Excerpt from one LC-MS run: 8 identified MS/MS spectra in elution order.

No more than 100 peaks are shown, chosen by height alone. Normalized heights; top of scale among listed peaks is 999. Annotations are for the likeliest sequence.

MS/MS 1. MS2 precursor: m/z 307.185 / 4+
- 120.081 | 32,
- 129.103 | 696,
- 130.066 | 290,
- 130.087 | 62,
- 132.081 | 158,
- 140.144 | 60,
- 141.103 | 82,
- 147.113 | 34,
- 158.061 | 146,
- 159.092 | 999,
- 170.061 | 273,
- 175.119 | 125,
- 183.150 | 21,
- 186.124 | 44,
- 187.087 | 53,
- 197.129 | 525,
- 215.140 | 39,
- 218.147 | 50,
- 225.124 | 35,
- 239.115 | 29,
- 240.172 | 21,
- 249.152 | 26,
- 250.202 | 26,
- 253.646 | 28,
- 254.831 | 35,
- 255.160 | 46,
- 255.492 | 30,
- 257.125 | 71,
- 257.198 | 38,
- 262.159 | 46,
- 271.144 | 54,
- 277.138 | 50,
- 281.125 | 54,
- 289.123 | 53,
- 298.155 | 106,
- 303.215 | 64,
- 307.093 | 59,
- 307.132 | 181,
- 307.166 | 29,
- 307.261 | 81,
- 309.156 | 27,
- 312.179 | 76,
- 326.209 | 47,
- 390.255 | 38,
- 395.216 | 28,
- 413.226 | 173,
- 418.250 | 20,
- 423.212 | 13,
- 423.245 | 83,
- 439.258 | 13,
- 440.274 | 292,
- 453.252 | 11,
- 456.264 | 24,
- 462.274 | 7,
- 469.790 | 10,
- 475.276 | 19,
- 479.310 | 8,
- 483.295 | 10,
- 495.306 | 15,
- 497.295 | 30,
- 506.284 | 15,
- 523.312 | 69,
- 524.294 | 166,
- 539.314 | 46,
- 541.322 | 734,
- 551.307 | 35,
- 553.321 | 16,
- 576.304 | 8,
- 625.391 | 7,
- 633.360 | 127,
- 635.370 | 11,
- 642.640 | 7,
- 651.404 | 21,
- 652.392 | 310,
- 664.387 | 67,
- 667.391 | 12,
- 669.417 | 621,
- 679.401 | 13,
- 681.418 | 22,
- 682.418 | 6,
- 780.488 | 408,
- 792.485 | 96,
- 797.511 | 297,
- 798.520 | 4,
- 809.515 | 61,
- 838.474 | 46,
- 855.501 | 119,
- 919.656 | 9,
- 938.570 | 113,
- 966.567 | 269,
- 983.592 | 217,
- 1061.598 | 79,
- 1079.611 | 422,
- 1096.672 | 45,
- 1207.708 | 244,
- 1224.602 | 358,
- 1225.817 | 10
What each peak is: y1 +K (147.113), y2 +R (303.215), y3 +H (440.274), y4 +T (541.322), y5 +K (669.417), y6 +K (797.511), y7 +W (983.592), y8 +L (1096.672), b8 (1079.611), y1-H2O (129.103), y1-NH3 (130.087), y3-NH3 (423.245), y4-H2O (523.312), y4-NH3 (524.294), y4-H2O++ (262.159), y5-H2O (651.404), y5-NH3 (652.392), y5-H2O++ (326.209), y6-NH3 (780.488), y6-H2O++ (390.255), y7-NH3 (966.567), y7-H2O++ (483.295), b2-H2O (225.124), b5-H2O (667.391), b7-H2O++ (453.252), b8-H2O (1061.598), a2 (215.140), internal TH (239.115), internal KK (257.198), internal THR (395.216), internal KKTH (495.306), imm(W) (159.092), y6 isotope (798.520)
First choice: ELWKKTHRK, 0.99
Calculated monoisotopic mass: 1224.7091 Da; Precursor neutral mass: 1224.711 Da

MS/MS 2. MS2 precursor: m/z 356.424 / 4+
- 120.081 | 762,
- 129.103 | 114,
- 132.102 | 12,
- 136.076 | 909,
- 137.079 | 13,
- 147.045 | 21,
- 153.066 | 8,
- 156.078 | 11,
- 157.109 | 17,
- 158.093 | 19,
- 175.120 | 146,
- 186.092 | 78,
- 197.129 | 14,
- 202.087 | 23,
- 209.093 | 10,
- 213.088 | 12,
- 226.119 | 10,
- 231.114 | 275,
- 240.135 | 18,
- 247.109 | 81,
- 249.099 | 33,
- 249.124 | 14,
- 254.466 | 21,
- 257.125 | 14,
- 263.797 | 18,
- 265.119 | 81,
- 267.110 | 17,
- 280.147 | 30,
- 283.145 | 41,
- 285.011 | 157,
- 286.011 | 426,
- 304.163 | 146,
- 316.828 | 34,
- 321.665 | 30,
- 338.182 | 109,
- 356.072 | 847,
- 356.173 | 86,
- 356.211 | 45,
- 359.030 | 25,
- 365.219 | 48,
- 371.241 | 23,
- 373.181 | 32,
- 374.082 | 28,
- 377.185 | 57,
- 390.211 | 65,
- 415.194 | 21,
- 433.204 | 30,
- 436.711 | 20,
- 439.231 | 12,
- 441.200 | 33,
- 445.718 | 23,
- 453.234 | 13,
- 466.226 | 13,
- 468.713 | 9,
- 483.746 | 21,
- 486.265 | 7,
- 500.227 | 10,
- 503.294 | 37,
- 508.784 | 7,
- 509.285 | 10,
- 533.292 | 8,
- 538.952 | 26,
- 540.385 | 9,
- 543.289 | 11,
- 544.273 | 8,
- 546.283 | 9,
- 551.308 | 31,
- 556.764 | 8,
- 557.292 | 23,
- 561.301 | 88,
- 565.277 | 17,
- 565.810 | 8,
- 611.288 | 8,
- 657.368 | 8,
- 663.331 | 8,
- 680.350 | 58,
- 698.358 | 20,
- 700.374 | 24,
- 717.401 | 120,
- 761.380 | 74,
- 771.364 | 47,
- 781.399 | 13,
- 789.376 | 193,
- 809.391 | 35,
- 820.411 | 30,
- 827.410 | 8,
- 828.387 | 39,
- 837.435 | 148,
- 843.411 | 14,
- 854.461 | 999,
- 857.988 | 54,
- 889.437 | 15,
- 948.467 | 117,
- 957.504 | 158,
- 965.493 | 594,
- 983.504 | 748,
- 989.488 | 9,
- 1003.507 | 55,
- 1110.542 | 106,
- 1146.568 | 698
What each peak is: y1 +R (175.120), y2 +E (304.163), y3 +E (433.204), y4 +K (561.301), y5 +R (717.401), y6 +H (854.461), y7 +E (983.504), y8 +Y (1146.568), y1-H2O (157.109), y1-NH3 (158.093), y3-H2O (415.194), y4-H2O (543.289), y4-NH3 (544.273), y5-NH3 (700.374), y6-NH3 (837.435), y7-H2O (965.493), y7-NH3++ (483.746), y8-NH3++ (565.277), a2 (249.124), internal EH-H2O (249.099), internal EH (267.110), internal EHRK (551.308), imm(F) (120.081), imm(Y) (136.076), imm(Y) isotope (137.079)
First choice: EFYEHRKEER, 0.99
Calculated monoisotopic mass: 1421.6688 Da; Precursor neutral mass: 1421.667 Da

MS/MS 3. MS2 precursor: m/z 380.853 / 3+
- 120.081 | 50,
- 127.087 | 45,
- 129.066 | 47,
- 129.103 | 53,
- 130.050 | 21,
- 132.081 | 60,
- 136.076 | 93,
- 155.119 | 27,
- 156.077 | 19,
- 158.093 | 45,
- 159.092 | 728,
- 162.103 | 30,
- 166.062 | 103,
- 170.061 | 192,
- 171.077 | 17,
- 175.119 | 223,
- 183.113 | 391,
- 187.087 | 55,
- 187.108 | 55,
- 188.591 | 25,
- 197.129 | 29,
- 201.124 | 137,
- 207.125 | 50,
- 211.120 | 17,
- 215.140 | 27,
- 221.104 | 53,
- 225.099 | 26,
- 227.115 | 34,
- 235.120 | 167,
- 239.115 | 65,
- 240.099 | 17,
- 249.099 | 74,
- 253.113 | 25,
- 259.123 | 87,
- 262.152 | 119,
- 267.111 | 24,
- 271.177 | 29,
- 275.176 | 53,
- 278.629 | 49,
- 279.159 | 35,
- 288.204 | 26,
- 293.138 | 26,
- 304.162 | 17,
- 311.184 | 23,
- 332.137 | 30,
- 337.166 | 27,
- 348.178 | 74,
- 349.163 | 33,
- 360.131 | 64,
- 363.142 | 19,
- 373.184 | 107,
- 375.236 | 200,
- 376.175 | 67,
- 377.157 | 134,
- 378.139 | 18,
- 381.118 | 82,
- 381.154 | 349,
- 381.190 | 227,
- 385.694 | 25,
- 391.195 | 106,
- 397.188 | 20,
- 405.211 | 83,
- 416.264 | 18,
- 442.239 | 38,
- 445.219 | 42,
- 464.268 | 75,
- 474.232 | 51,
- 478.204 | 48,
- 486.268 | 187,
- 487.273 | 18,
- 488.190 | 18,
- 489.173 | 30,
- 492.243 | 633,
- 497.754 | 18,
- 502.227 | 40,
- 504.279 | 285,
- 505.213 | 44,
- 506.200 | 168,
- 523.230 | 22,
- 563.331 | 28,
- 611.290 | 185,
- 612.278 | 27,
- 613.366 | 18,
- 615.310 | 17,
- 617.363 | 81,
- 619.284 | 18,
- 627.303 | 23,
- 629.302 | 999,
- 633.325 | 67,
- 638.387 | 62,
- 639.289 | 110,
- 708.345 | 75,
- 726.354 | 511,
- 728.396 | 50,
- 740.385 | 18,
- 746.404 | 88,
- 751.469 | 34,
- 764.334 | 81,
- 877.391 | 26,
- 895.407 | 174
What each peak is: y1 +R (175.119), y2 +E (304.162), y3 +T (405.211), y4 +S (492.243), y5 +H (629.302), y6 +P (726.354), y1-NH3 (158.093), y4-H2O (474.232), y5-H2O (611.290), y5-NH3 (612.278), y6-H2O (708.345), y7-NH3 (895.407), b3-H2O (397.188), a2 (201.124), internal PH-CO (207.125), internal HS (225.099), internal PH (235.120), imm(W) (159.092)
First choice: EVWPHSTER, 0.99
Calculated monoisotopic mass: 1139.5360 Da; Precursor neutral mass: 1139.537 Da

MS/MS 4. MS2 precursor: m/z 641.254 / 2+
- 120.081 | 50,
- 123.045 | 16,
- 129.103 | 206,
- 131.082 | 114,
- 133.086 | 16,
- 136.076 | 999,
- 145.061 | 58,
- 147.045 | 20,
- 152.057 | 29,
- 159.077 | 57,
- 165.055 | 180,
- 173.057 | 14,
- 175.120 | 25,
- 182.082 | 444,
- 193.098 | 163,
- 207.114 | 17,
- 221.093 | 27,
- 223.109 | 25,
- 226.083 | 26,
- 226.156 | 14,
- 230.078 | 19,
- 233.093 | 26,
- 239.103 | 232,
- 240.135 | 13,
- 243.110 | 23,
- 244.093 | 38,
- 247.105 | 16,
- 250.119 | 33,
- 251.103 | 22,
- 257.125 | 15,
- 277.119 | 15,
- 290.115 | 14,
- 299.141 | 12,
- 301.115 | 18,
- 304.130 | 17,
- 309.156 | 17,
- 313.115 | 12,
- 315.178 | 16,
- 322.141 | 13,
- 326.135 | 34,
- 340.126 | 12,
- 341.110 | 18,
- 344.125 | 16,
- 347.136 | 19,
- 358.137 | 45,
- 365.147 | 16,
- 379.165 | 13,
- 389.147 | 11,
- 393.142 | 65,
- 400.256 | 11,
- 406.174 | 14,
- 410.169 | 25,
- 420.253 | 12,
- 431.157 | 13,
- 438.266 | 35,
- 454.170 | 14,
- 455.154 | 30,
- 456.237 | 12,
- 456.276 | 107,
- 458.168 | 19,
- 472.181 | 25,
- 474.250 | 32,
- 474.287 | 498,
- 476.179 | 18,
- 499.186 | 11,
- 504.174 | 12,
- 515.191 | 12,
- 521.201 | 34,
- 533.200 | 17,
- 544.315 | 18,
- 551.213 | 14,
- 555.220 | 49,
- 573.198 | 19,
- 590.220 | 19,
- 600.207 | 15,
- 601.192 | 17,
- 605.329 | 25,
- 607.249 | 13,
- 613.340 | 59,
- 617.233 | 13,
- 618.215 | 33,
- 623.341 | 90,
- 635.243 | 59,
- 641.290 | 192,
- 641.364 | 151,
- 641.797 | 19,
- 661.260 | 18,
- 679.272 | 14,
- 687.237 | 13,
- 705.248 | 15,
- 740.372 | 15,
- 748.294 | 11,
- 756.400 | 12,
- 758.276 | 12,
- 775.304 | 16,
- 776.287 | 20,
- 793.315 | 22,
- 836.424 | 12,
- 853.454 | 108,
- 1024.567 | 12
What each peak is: y1 +Y (182.082), y2 +G (239.103), y3 +S (326.135), b2 +SA (159.077), b3 +Y (322.141), b4 +G (379.165), b6 +GD (551.213), b7 +Q (679.272), b8 +N (793.315), y2-H2O (221.093), b3-H2O (304.130), b6-H2O (533.200), b7-H2O (661.260), b8-H2O (775.304), b8-NH3 (776.287), a2 (131.082), internal SG (145.061), internal GD (173.057), internal YS-CO (223.109), internal GGD (230.078), internal YS-H2O (233.093), internal QN (243.110), internal DQ (244.093), internal YS (251.103), internal GDQ (301.115), internal NYS-H2O (347.136), internal DQN (358.137), internal NYS (365.147), internal YGGD (393.142), internal QNY (406.174), internal DQNY (521.201), imm(Y) (136.076)
First choice: SAYGGDQNYSGY, 0.99
Calculated monoisotopic mass: 1280.4946 Da; Precursor neutral mass: 1280.493 Da

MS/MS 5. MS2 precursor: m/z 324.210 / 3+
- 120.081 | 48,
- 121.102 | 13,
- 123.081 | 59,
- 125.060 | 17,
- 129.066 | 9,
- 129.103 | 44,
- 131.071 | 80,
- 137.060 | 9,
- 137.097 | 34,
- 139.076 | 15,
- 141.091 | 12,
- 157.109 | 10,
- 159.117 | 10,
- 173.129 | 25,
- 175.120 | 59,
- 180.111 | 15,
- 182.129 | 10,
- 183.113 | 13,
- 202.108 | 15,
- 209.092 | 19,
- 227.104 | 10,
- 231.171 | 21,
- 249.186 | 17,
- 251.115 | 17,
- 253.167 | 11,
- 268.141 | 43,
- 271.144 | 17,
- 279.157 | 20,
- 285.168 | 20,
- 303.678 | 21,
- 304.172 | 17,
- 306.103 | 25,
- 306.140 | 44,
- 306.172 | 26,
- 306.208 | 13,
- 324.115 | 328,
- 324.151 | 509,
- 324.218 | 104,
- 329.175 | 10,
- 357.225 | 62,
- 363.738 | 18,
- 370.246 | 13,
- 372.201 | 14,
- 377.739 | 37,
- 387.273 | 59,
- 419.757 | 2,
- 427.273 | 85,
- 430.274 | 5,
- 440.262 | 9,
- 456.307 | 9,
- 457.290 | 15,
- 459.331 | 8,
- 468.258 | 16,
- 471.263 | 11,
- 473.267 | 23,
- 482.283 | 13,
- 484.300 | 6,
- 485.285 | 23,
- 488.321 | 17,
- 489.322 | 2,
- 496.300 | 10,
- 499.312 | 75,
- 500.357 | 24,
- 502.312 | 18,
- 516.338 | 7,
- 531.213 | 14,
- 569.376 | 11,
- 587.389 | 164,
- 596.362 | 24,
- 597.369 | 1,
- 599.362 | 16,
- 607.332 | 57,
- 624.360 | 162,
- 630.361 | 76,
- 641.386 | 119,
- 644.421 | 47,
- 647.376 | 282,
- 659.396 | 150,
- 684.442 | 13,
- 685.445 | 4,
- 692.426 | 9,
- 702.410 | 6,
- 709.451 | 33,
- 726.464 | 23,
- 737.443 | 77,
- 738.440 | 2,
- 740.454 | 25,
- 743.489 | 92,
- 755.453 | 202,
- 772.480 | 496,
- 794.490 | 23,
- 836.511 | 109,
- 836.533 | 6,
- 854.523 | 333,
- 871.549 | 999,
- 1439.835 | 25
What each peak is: y2 +LV (231.171), y3 +R (387.273), y4 +I (500.357), y5 +S (587.389), y6 +R (743.489), y7 +Q (871.549), b6 (740.454), b7++ +L (427.273), y3-NH3 (370.246), y5-H2O (569.376), y6-NH3 (726.464), y6-NH3++ (363.738), y7-NH3 (854.523), b7-NH3 (836.511), internal QR (285.168), internal RSI (357.225), internal QRS (372.201), internal QRSI (485.285)
First choice: VQRSIRLV, 0.99
Calculated monoisotopic mass: 969.6083 Da; Precursor neutral mass: 969.608 Da

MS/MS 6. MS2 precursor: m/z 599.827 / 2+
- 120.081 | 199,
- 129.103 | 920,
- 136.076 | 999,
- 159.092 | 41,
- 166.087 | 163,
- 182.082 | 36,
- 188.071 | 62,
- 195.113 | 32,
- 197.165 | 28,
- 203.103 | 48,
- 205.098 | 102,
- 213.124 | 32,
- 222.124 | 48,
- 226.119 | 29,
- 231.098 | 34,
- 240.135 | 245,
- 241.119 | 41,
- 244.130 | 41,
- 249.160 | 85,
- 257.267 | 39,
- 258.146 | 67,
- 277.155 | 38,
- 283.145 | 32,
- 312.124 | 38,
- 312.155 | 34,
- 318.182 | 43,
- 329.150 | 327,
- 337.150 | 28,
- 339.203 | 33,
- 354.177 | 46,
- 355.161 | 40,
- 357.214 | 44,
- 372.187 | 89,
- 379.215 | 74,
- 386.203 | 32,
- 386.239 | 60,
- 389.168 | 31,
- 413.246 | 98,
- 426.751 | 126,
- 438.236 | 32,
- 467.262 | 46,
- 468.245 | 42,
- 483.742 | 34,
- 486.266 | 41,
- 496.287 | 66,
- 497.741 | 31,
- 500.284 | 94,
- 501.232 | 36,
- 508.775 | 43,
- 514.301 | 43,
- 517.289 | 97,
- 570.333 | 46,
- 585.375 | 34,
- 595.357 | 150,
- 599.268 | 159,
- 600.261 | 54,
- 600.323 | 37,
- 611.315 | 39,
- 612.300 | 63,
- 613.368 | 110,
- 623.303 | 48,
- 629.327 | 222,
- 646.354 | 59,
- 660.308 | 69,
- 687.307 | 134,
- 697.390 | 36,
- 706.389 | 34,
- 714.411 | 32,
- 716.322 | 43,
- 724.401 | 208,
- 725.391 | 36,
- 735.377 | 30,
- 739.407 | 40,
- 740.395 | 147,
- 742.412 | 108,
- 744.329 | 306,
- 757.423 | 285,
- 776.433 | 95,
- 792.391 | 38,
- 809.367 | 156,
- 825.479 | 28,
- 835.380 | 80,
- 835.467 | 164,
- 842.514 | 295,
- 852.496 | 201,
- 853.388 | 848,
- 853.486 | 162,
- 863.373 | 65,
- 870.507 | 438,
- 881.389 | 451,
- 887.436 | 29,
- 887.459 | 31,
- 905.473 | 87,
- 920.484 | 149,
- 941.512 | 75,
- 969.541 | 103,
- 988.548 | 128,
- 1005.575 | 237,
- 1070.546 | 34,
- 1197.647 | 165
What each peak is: y1 +F (166.087), y2 +Y (329.150), y4 +KI (570.333), y7 +KQD (941.512), y8 +E (1070.546), b2 +KE (258.146), b3 +K (386.239), b4 +Q (514.301), b5 +D (629.327), b6 +K (757.423), b6++ (379.215), b7 +I (870.507), b8++ +Y (517.289), y4-NH3++ (277.155), b2-H2O (240.135), b2-NH3 (241.119), b4-H2O (496.287), b5-H2O (611.315), b5-NH3 (612.300), b6-H2O (739.407), b6-NH3 (740.395), b7-H2O (852.496), b7-NH3 (853.486), b7-H2O++ (426.751), b8-NH3++ (508.775), a7 (842.514), internal DKI (357.214), internal KQD (372.187), internal EKQ (386.203), internal KQDK (500.284), internal EKQD (501.232), imm(F) (120.081), imm(Y) (136.076)
First choice: KEKQDKIYF, 0.99
Calculated monoisotopic mass: 1197.6394 Da; Precursor neutral mass: 1197.639 Da

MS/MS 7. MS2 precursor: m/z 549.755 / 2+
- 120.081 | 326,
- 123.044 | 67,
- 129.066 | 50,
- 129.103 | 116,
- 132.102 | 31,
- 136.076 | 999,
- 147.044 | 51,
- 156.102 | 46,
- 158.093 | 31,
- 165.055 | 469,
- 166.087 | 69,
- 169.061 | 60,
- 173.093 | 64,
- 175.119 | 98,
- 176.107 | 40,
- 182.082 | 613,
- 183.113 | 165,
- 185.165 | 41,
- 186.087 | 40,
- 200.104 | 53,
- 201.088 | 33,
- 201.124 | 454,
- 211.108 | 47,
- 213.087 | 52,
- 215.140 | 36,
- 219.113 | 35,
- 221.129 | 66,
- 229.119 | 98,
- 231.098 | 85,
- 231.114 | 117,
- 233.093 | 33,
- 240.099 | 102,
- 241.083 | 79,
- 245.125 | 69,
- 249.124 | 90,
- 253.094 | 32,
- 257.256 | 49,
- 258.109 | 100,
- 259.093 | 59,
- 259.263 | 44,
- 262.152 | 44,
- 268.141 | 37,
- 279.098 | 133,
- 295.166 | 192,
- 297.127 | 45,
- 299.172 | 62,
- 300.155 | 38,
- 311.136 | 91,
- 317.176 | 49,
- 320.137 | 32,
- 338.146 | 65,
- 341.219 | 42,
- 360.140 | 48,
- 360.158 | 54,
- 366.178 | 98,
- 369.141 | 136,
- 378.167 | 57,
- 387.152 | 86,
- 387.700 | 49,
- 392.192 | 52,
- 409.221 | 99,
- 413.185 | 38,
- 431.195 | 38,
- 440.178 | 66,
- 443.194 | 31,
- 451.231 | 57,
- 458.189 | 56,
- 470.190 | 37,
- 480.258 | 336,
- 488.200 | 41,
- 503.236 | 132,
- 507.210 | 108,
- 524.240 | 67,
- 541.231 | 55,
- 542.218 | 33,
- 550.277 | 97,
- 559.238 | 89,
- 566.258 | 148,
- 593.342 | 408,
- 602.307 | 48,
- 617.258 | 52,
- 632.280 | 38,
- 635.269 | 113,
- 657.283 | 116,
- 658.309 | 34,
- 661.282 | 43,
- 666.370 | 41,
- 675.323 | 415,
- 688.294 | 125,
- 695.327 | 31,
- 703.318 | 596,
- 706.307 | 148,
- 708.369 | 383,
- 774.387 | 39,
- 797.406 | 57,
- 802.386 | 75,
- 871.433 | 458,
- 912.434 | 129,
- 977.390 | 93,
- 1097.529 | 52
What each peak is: y1 +F (166.087), y2 +M (297.127), b2 +AE (201.088), b3 +H (338.146), b4 +L (451.231), b5 +D (566.258), b6 +H (703.318), b7 +V (802.386), b3-H2O (320.137), a2 (173.093), a6 (675.323), a7 (774.387), imm(F) (120.081)
First choice: AEHLDHVMF, 0.90
Calculated monoisotopic mass: 1097.4964 Da; Precursor neutral mass: 1097.495 Da

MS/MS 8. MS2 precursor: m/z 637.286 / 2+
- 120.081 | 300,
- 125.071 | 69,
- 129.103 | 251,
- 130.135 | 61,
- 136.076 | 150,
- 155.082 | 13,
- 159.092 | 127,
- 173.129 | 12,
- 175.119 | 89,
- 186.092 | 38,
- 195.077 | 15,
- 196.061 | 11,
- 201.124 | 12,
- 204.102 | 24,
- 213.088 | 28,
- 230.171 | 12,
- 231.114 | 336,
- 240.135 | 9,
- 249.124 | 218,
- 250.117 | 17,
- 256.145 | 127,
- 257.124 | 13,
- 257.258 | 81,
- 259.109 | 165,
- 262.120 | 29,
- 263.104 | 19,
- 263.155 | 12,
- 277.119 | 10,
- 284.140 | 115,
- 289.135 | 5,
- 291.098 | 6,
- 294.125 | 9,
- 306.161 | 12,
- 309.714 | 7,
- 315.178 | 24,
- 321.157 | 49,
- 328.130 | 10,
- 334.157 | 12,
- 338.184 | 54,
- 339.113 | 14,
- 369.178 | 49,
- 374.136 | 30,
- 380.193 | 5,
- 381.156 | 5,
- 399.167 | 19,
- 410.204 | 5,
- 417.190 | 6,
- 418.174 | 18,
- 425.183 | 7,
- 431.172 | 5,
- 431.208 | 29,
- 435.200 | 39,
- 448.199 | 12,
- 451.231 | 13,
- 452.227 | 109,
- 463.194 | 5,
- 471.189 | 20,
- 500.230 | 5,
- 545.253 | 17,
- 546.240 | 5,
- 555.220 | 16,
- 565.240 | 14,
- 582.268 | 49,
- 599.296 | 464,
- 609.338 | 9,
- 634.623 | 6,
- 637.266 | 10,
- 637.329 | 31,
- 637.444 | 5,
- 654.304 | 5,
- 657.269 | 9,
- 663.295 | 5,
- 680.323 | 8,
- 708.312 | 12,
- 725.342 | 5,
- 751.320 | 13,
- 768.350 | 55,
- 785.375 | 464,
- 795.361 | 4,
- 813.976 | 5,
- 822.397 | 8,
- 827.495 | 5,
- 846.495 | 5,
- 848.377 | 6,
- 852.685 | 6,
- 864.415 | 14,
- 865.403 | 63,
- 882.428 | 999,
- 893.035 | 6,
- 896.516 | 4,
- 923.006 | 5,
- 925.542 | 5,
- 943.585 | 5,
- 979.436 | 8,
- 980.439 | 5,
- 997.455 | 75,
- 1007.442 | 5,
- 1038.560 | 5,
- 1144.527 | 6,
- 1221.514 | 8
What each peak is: y1 +R (175.119), y2 +Y (338.184), y3 +N (452.227), y4 +F (599.296), y5 +W (785.375), y6 +P (882.428), y7 +D (997.455), y8 +F (1144.527), b2 +EF (277.119), y2-NH3 (321.157), y3-NH3 (435.200), y4-NH3 (582.268), y5-NH3 (768.350), y6-NH3 (865.403), y7-H2O (979.436), b2-H2O (259.109), b3-H2O (374.136), b4-H2O (471.189), b5-H2O (657.269), a2 (249.124), internal DP (213.088), internal PW-CO (256.145), internal FN (262.120), internal FD (263.104), internal PW (284.140), internal WF-CO (306.161), internal WF (334.157), internal DPW (399.167), internal FNY (425.183), internal PWF (431.208), internal WFN (448.199), internal PWFN (545.253), internal FDPW (546.240), internal PWFNY (708.312), imm(F) (120.081), imm(Y) (136.076), imm(W) (159.092), y7-H2O isotope (980.439)
First choice: EFDPWFNYR, 0.99
Calculated monoisotopic mass: 1272.5564 Da; Precursor neutral mass: 1272.557 Da

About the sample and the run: Biological source: Homo sapiens. The sample: material: lung tumor tissue; clinical group: non-small cell lung carcinoma; extract: MHC class I immunoprecipitation (W6/32), eluted peptides. Proteolytic digestion was not part of the sample preparation. Recorded on orbitrap.